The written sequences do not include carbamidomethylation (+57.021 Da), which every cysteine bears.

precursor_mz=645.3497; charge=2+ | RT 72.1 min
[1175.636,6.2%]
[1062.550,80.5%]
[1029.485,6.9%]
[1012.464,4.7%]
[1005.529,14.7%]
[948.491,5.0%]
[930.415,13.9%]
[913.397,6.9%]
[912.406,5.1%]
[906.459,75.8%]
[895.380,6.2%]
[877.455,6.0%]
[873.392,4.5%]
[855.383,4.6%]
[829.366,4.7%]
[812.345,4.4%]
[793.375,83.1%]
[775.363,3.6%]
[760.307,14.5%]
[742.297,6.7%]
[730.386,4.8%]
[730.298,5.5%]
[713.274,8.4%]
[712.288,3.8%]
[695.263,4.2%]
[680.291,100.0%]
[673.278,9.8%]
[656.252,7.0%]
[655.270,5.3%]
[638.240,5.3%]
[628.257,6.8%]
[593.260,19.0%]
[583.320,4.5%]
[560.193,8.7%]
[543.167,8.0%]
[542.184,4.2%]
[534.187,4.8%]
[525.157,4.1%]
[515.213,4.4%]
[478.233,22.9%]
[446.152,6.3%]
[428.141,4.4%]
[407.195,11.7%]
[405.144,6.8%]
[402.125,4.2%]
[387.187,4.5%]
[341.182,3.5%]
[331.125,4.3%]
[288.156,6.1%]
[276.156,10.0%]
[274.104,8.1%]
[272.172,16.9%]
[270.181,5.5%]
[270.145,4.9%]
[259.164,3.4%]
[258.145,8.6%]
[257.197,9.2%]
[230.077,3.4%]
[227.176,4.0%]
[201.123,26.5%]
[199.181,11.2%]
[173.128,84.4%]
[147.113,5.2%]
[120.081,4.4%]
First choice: NIGVLISDAMEK (prob. 0.90)
Modified residues: none | Chemical formula: C55H96N14O19S | Precursor mass error: +11.7 ppm | Matched intensity: 69% | Bonds covered: 11 of 11 | Order not shown by the fragments: none
Matched peaks: 680.291 [y6] | 173.128 [int(IS-CO)] | 793.375 [y7] | 1062.550 [y10] | 906.459 [y8] | 201.123 [int(IS)] | 478.233 [y4] | 593.260 [y5] | 1005.529 [y9] | 407.195 [y3] | 199.181 [int(LI-CO)] | 276.156 [y2] | 258.145 [y2-H2O] | 274.104 [int(SDA)] | 405.144 [int(SDAM)] | 1175.636 [y11] | 270.181 [int(IGV)] | 147.113 [y1] | 387.187 [int(ISDA)] | 227.176 [int(LI)] | 775.363 [y7-H2O]

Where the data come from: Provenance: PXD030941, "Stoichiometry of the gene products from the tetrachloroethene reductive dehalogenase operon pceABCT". Proteins were digested with trypsin. The mass spectrometer used for acquisition was Orbitrap Exploris 480.